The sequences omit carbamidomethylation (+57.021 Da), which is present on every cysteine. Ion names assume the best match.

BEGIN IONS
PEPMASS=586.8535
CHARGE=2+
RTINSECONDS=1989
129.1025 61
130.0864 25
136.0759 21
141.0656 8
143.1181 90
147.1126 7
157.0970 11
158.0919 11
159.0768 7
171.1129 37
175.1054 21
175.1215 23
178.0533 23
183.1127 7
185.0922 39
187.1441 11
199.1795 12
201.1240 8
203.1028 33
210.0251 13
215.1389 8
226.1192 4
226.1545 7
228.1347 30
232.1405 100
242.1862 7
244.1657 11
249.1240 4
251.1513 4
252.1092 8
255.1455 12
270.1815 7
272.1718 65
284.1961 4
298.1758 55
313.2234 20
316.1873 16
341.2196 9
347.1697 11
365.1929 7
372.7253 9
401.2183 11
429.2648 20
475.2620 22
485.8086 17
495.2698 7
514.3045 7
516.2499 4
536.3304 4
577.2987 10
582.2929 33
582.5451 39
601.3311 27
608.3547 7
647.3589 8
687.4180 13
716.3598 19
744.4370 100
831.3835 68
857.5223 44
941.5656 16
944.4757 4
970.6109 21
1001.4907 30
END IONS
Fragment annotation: 175.1215 (y1 +R); 232.1405 (y2 +G); 347.1697 (y3 +D); 475.2620 (y4 +K); 687.4180 (y6 +VL); 744.4370 (y7 +G); 372.7253 (y7²⁺); 857.5223 (y8 +L); 970.6109 (y9 +L); 485.8086 (y9²⁺); 536.3304 (y10²⁺ +T); 203.1028 (b2 +TT); 316.1873 (b3 +L); 429.2648 (b4 +L); 941.5656 (b9); 158.0919 (y1-NH3); 185.0922 (b2-H2O); 298.1758 (b3-H2O); 175.1054 (a2); 129.1025 (internal GV-CO); 157.0970 (internal GV); 187.1441 (internal TL-CO); 215.1389 (internal TL); 242.1862 (internal LK); 270.1815 (internal LGV); 284.1961 (internal LLG)
Candidates, best first:
  TTLLGVLKDGR - almost certain
PTMs: none; Chemical formula: C51H93N15O16; Theoretical neutral mass: 1171.6925 Da; Mass error: -0.0 ppm; Protein match: Small COPII coat GTPase SAR1A (sarA, Q559R0); Residues: 34-44; Taxon: Dictyostelium discoideum; Order not fixed by the main ion series: V6-L7
Likely interfering peptide: GLGIDDSLEPR, charge 2, m/z 586.30; its peaks: 171.1129 (b2); 228.1347 (b3); 272.1718 (y2); 341.2196 (b4); 401.2183 (y3); 601.3311 (y5); 716.3598 (y6); 831.3835 (y7); 944.4757 (y8); 1001.4907 (y9)

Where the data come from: organism=Dictyostelium discoideum. For digestion, trypsin was used. Measured on Q Exactive Plus (HCD).